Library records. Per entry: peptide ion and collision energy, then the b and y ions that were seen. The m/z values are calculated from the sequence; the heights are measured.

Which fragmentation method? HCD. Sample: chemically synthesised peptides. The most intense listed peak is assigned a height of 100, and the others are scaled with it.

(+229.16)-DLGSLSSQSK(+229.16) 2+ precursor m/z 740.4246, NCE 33
pico m/z 345.197, int. 100 b1
pico m/z 376.276, int. 36 y1
pico m/z 458.281, int. 34 b2
pico m/z 463.308, int. 36 y2
pico m/z 515.303, int. 24 b3
pico m/z 591.366, int. 16 y3
pico m/z 602.335, int. 37 b4
pico m/z 678.398, int. 25 y4
pico m/z 715.419, int. 26 b5
pico m/z 765.430, int. 43 y5
pico m/z 802.451, int. 20 b6
pico m/z 878.514, int. 13 y6
pico m/z 889.483, int. 10 b7
pico m/z 965.547, int. 10 y7
pico m/z 1017.541, int. 11 b8
pico m/z 1022.568, int. 24 y8
pico m/z 1104.573, int. 6 b9
pico m/z 1135.652, int. 22 y9

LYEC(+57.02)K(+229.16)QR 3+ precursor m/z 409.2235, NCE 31
pico m/z 175.119, int. 22 y1
pico m/z 277.155, int. 3 b2
pico m/z 303.178, int. 4 y2
pico m/z 330.721, int. 5 y3++
pico m/z 475.258, int. 100 y5++
pico m/z 556.790, int. 91 y6++

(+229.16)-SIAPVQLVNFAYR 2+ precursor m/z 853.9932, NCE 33
pico m/z 175.119, int. 33 y1
pico m/z 317.202, int. 50 b1
pico m/z 430.286, int. 67 b2
pico m/z 501.323, int. 100 b3
pico m/z 825.503, int. 50 b6
pico m/z 1206.663, int. 83 y10
pico m/z 1277.700, int. 33 y11